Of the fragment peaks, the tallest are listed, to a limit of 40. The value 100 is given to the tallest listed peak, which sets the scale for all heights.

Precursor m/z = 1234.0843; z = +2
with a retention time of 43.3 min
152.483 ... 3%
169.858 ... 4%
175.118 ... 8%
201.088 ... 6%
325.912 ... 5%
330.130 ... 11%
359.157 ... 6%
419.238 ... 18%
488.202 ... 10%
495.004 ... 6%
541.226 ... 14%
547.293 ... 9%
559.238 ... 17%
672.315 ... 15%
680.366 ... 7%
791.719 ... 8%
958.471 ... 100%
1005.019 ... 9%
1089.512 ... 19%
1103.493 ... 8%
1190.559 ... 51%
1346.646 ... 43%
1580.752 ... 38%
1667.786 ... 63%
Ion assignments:
- 175.12: y1
- 419.24: y3
- 547.29: y4
- 958.47: y8
- 1089.51: y9
- 1190.56: y10
- 1346.65: y12
- 1580.75: y14
- 1667.79: y15
- 359.16: b4
- 488.20: b5
- 559.24: b6
- 672.32: b7
- 541.23: b6-H2O
- 1103.49: b11-H2O
- 201.09: internal AE
- 330.13: internal AEE
Matches:
- SAAEEALQSFSGVTMPNAEQPFR (99%)
PTMs: none
Calculated monoisotopic mass: 2466.1485 Da
Error: +2.2 ppm
Intensity explained: 91%
Observed mass: 2466.154 Da
Order not shown by the fragments: S1-E4, F10-S11, G12-V13, P16-E19, P21-F22

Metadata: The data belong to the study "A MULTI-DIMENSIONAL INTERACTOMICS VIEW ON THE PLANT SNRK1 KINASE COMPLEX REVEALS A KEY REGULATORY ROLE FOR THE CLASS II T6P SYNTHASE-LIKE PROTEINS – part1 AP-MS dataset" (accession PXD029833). This sample is of Arabidopsis thaliana origin. Cleaved with trypsin.